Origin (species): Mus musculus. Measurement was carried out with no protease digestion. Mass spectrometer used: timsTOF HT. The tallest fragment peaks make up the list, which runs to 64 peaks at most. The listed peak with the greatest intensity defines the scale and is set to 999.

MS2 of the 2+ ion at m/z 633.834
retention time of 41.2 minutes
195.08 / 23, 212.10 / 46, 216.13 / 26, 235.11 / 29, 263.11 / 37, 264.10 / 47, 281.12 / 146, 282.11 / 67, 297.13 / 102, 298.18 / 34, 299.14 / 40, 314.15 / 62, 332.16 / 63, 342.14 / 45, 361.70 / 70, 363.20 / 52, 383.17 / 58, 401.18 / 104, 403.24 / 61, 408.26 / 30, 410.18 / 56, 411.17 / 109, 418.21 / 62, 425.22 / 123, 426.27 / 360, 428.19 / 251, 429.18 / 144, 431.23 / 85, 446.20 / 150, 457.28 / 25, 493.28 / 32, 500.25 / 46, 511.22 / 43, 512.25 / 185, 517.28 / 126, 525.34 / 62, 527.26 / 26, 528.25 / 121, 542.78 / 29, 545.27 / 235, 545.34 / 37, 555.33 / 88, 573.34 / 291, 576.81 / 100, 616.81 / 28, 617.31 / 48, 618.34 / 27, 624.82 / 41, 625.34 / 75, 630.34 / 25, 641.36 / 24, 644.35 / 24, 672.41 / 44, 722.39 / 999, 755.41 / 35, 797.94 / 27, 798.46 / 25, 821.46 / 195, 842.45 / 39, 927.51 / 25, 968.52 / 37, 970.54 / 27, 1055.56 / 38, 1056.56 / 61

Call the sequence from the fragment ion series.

The neutral mass is 1265.653 Da for the 2+ precursor at m/z 633.834.

Starting from water plus a proton (19.018), the y series reads from the C-terminus:
y2 297.13: +278.11 = possibly F + M
y3 425.22: +128.09 = K
y4 512.25: +87.03 = S
y5 625.34: +113.09 = L/I
y6 722.39: +97.05 = P
y7 821.46: +99.07 = V
y8 968.52: +147.06 = F
y9 1055.56: +87.04 = S
Last y ion to whole peptide (MH+): 211.10 = possibly N + P

b-ion series, N-terminus onward, starting at 1.007 (a proton):
b2 212.10: +211.09 = possibly N + P
b3 299.14: +87.04 = S
b4 446.20: +147.06 = F
b5 545.27: +99.07 = V
b7 755.41: +210.14 = possibly L/I + P
b8 842.45: +87.04 = S
b9 970.54: +128.09 = K
From the last b ion up to MH+ less water: 278.11 = possibly D + Y, or F + M

The steps fix [211.09 Da]SFVPLSK[278.11 Da], where a mass stands for residues that they leave open. I and L are not distinguished.

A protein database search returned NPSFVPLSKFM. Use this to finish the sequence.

- NP: calculated 211.096, observed 211.09
- FM: calculated 278.109, observed 278.11
Peptide mass: 1265.648 Da (calculated).

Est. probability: 0.99
Labelled peaks: b2-NH3 at 195.08, b2 at 212.10, internal-SK at 216.13, internal-SF at 235.11, b3-H2O at 281.12, b3-NH3 at 282.11, y2 at 297.13, internal-PLS at 298.18, b3 at 299.14, internal-PSF-H2O at 314.15, internal-PSF at 332.16, y6++ at 361.70, internal-SKF at 363.20, a4 at 418.21, y3 at 425.22, internal-PLSK at 426.27, b4-H2O at 428.19, b4-NH3 at 429.18, internal-PSFV at 431.23, b4 at 446.20, internal-FVPL at 457.28, y4 at 512.25, a5 at 517.28, b5-H2O at 527.26, b5-NH3 at 528.25, b5 at 545.27, internal-PLSKF at 573.34, y10++ at 576.81, parent-H2O++ at 624.82, y5 at 625.34, internal-PSFVPL at 641.36, y6 at 722.39, b7 at 755.41, y7 at 821.46, b8 at 842.45, y8 at 968.52, b9 at 970.54, y9 at 1055.56